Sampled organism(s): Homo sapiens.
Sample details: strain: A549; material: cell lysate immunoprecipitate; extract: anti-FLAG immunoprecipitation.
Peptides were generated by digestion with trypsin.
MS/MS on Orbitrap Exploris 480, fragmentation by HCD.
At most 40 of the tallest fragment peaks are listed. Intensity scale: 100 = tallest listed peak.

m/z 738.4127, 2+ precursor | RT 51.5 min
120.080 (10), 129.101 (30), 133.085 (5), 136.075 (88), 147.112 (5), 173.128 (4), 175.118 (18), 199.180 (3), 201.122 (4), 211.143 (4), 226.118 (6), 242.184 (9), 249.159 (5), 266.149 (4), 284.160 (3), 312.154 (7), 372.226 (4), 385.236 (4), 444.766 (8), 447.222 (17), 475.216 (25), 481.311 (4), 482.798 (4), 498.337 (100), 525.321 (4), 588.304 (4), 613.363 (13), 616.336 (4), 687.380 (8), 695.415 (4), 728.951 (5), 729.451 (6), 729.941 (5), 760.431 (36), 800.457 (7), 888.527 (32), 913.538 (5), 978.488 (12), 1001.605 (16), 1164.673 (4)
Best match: [-17.0265]-QSLYLKFDPLLR
Probability correct: 99%
Chemical formula: C71H110N16O18
Monoisotopic mass: 1474.8184 Da
Precursor error: -5.1 ppm
Share of listed intensity explained: 78%
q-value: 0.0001
Order not fixed by the main ion series: Q1-L3, P9-L11
Peak identities:
175.118 → y1
498.337 → y4
613.363 → y5
760.431 → y6
888.527 → y7
444.766 → y7++
1001.605 → y8
1164.673 → y9
312.154 → b3
475.216 → b4
588.304 → b5
978.488 → b8
481.311 → y4-NH3
284.160 → a3
447.222 → a4
173.128 → int(SL-CO)
201.122 → int(SL)
211.143 → int(PL)
242.184 → int(LK)
120.080 → imm F
136.075 → imm Y